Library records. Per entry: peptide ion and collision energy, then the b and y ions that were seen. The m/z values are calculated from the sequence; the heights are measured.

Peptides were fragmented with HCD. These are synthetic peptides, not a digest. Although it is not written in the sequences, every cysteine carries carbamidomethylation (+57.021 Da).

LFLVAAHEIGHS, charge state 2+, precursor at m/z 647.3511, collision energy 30
mz[106.050]=60 "y1"
mz[243.109]=210 "y2"
mz[261.160]=999 "b2"
mz[300.130]=120 "y3"
mz[374.244]=509 "b3"
mz[411.199]=220 "y8^2"
mz[413.214]=140 "y4"
mz[460.733]=190 "y9^2"
mz[473.312]=70 "b4"
mz[517.275]=400 "y10^2"
mz[542.257]=90 "y5"
mz[590.809]=280 "y11^2"
mz[594.830]=100 "b11^2"
mz[679.316]=230 "y6"
mz[750.353]=280 "y7"
mz[821.390]=669 "y8"
mz[881.488]=70 "b8"
mz[920.458]=410 "y9"
mz[1033.542]=310 "y10"
mz[1051.594]=120 "b10"

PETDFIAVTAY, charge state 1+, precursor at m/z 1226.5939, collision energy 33
mz[227.103]=290 "b2"
mz[328.150]=490 "b3"
mz[443.177]=999 "b4"
mz[590.246]=999 "b5"
mz[703.330]=420 "b6"
mz[774.367]=609 "b7"
mz[873.435]=110 "b8"

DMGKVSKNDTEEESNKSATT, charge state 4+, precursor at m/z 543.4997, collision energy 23
mz[120.066]=806 "y1"
mz[221.113]=129 "y2"
mz[247.075]=64 "b2"
mz[354.680]=64 "y7^2"
mz[445.535]=64 "b12^3"
mz[488.232]=32 "b9^2"
mz[488.549]=129 "b13^3"
mz[507.277]=64 "y5"
mz[517.560]=64 "b14^3"
mz[603.277]=97 "b11^2"
mz[621.320]=161 "y6"
mz[627.283]=32 "b17^3"
mz[642.308]=64 "y18^3"
mz[650.962]=419 "b18^3"
mz[667.798]=258 "b12^2"
mz[684.644]=999 "b19^3"
mz[708.352]=193 "y7"
mz[732.320]=258 "b13^2"
mz[775.836]=64 "b14^2"
mz[832.857]=97 "b15^2"

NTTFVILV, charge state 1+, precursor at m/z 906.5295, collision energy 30
mz[216.098]=799 "b2"
mz[317.146]=230 "b3"
mz[464.214]=569 "b4"
mz[563.282]=999 "b5"
mz[676.366]=261 "b6"

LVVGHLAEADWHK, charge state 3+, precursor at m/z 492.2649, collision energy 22
mz[147.113]=30 "y1"
mz[213.160]=180 "b2"
mz[470.251]=20 "y3"
mz[553.773]=30 "y9^2"
mz[582.283]=90 "y10^2"
mz[631.817]=999 "y11^2"
mz[656.315]=10 "y5"
mz[681.352]=150 "y12^2"
mz[785.358]=20 "y6"
mz[856.395]=30 "y7"
mz[969.479]=10 "y8"

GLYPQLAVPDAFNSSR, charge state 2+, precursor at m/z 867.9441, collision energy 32
mz[171.113]=20 "b2"
mz[175.119]=20 "y1"
mz[334.176]=30 "b3"
mz[349.183]=10 "y3"
mz[447.209]=10 "y8^2"
mz[463.226]=20 "y4"
mz[559.287]=10 "b5"
mz[610.294]=20 "y5"
mz[672.372]=40 "b6"
mz[681.331]=200 "y6"
mz[701.360]=120 "y13^2"
mz[743.409]=20 "b7"
mz[782.891]=20 "y14^2"
mz[796.358]=20 "y7"
mz[842.477]=20 "b8"
mz[893.411]=999 "y8"
mz[992.480]=250 "y9"
mz[1063.517]=370 "y10"
mz[1176.601]=210 "y11"
mz[1304.659]=40 "y12"
mz[1401.712]=160 "y13"

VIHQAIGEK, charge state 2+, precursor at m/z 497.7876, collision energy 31
mz[147.113]=110 "y1"
mz[213.160]=60 "b2"
mz[276.155]=20 "y2"
mz[333.177]=90 "y3"
mz[350.219]=130 "b3"
mz[391.711]=999 "y7^2"
mz[446.261]=40 "y4"
mz[448.253]=160 "y8^2"
mz[478.277]=20 "b4"
mz[517.298]=140 "y5"
mz[549.314]=50 "b5"
mz[645.357]=200 "y6"
mz[662.398]=20 "b6"
mz[719.420]=30 "b7"
mz[782.416]=420 "y7"
mz[848.462]=20 "b8"
mz[895.500]=20 "y8"